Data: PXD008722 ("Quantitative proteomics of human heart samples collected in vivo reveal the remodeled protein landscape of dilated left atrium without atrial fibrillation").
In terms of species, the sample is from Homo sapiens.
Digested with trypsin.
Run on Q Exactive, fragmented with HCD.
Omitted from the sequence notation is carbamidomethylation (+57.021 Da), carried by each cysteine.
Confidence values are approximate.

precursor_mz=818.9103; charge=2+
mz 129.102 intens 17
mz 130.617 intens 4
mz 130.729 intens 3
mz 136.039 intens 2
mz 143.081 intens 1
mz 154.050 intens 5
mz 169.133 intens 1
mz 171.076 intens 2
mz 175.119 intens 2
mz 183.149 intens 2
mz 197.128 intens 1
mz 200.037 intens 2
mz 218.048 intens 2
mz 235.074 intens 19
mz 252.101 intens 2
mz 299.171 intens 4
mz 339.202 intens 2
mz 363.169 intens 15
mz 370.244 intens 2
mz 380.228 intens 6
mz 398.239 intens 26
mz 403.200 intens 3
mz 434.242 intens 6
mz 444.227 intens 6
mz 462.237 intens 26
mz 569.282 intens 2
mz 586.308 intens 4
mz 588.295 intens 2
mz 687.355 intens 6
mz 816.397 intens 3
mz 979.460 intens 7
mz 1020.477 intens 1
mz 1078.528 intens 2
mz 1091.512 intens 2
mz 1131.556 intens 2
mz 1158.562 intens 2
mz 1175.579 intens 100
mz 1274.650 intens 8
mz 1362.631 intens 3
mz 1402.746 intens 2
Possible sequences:
- SM(+15.99)KVPVYETPAGWR 99%
PTMs: oxidation on M2 | Calculated monoisotopic mass: 1635.8079 Da | Share of listed intensity explained: 80% | Bond coverage: 9 of 13 | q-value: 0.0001 | From protein: Phosphoglucomutase-like protein 5 (PGM5, Q15124) | Protein positions: 352-365 | Taxon: Homo sapiens | Measured neutral mass: 1635.806 Da | Residues the ladder does not order: S1-M2, P10-W13
What each peak is: VP-CO internal at 169.13; b2-CH4SO at 171.08; y1 at 175.12; VP internal at 197.13; b2 at 235.07; b3-CH4SO at 299.17; b3 at 363.17; b4-CH4SO at 398.24; a4 at 434.24; b4-H2O at 444.23; b4 at 462.24; y5-NH3 at 569.28; y5 at 586.31; y10 2+ at 588.30; y6 at 687.36; y7 at 816.40; y8 at 979.46; y9 at 1078.53; y10-NH3 at 1158.56; y10 at 1175.58; y11 at 1274.65; y12 at 1402.75